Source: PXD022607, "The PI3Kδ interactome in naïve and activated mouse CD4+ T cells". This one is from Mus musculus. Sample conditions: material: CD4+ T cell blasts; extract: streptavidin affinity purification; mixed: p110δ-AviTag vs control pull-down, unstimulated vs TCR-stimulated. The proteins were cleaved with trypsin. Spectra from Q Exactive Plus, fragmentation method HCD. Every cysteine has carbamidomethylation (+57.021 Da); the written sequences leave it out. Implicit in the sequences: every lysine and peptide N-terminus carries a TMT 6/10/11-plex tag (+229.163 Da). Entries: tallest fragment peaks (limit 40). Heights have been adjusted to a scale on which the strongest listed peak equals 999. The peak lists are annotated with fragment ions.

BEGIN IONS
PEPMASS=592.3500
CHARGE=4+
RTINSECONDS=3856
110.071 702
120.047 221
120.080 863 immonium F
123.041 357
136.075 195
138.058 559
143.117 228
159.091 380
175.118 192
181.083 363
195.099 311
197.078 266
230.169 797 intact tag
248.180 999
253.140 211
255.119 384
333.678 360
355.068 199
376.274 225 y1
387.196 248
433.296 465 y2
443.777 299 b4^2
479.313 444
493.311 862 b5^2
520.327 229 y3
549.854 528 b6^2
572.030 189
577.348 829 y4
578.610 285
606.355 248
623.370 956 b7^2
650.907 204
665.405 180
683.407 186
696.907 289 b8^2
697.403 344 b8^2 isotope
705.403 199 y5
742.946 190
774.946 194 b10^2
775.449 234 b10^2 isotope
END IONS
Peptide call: GKQNVIM[Oxidation]FVGLQGSGK
Estimated probability: 99%
Modified residues: oxidation on M7
Chemical formula: C97[13C]12H183N24[15N]3O28S
Monoisotopic mass: 2365.3760 Da
Precursor error: -2.2 ppm
Intensity explained: 47%
Bond coverage: 11 of 15
Observed mass: 2365.371 Da
Order not shown by the fragments: G1-N4, V9-G10